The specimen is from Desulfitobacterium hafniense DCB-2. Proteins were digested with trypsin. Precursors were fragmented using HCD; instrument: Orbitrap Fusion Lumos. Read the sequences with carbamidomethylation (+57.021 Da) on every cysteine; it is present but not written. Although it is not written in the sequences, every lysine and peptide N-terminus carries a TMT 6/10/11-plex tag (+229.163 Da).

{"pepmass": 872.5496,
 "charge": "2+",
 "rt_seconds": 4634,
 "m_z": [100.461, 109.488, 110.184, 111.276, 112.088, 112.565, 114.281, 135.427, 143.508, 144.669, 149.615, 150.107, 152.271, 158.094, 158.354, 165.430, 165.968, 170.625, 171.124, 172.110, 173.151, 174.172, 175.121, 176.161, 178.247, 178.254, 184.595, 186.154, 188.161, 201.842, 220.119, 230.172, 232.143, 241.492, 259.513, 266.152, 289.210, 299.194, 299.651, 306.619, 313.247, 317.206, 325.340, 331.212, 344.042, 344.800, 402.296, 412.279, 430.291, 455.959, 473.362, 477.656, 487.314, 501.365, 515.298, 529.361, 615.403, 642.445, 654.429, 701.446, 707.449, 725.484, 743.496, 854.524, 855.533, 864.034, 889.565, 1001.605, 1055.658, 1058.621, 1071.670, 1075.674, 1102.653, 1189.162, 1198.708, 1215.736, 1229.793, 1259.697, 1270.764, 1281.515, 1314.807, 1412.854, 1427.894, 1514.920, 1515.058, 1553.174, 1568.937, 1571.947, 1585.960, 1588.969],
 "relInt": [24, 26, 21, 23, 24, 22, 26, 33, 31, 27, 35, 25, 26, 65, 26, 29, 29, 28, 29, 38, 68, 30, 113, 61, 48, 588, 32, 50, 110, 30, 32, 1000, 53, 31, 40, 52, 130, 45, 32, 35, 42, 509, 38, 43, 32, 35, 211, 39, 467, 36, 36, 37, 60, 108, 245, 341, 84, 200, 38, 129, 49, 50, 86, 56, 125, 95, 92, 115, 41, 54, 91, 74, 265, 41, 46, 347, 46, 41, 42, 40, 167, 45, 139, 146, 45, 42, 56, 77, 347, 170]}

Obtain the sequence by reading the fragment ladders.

Precursor at m/z 872.5496 and 2+, hence neutral mass 1743.085 Da.

y series, reading in from the C-terminus, initial value water plus a proton (19.018):
y1 175.121: +156.103 = R
y2 232.143: +57.022 = G
y3 331.212: +99.069 = V
y5 515.298: +184.086 = possibly P + S
y7 1001.605: +486.307 = possibly E + K(+229.16)
y8 1102.653: +101.048 = T
y9 1215.736: +113.083 = L/I
y10 1314.807: +99.071 = V
y11 1427.894: +113.087 = L/I
Final y -> MH+: 316.20 = S with the terminal +229.16

b series, read from the N-terminus, starting from a proton (1.007):
b1 317.206: +316.199 = S with the terminal +229.16
b2 430.291: +113.085 = L/I
b3 529.361: +99.070 = V
b4 642.445: +113.084 = L/I
b5 743.496: +101.051 = T
b7 1229.793: +486.297 = possibly E + K(+229.16)

What the steps support is SLVLT<486.297><184.086>VGR; they leave the rest open. Read L as L or I.

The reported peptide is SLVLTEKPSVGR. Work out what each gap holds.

- EK(tmt): calculated 486.300, observed 486.297
- PS: calculated 184.085, observed 184.086
The peptide's calculated mass is 1743.066 Da.

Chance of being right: 99%
Labelled peaks:
Imm-R-17	112.088
y_1-17	158.094
y_1	175.121
whole tag	230.172
y_2	232.143
a_1	289.210
b_1	317.206
y_3	331.212
a_2	402.296
b_2-18	412.279
b_2	430.291
int. EK	487.314
a_3	501.365
y_5	515.298
b_3	529.361
b_7^2+	615.403
b_4	642.445
int. LTEK	701.446
b_9^2+	707.449
b_5-18	725.484
b_5	743.496
b_6-18	854.524
y_6-17	855.533
precursor-17^2+	864.034
y_7	1001.605
y_8	1102.653
y_9-17	1198.708
y_9	1215.736
b_7	1229.793
y_10	1314.807
y_11	1427.894